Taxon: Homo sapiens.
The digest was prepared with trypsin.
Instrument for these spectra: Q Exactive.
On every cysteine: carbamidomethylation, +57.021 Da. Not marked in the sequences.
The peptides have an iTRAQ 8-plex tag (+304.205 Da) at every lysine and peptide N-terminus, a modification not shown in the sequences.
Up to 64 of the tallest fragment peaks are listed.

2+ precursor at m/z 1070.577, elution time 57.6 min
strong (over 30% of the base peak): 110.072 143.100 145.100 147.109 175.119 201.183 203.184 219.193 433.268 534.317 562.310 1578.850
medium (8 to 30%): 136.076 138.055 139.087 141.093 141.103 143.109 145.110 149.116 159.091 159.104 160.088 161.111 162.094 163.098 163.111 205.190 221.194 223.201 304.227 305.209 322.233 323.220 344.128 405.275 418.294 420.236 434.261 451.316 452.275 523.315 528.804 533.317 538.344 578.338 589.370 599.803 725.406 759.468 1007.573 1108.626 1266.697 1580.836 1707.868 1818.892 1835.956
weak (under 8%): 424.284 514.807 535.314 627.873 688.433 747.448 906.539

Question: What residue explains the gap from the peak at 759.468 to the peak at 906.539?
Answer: Between the peaks lies a gap of 147.071, matching phenylalanine (F), for which the residue mass is 147.068.

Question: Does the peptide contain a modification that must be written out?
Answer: Modifications to report: none.

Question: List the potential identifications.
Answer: QEPSQGTTTFAVTSILR
Certainty: 99%

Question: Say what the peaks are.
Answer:
175.119: y(1)
305.209: intact tag
405.275: a(1)
433.268: b(1)
534.317: a(2)
562.310: b(2)
589.370: y(5)
688.433: y(6)
759.468: y(7)
906.539: y(8)
1007.573: y(9)
1108.626: y(10)
1266.697: y(12)
1578.850: y(15)
1707.868: y(16)
1835.956: b(15)-17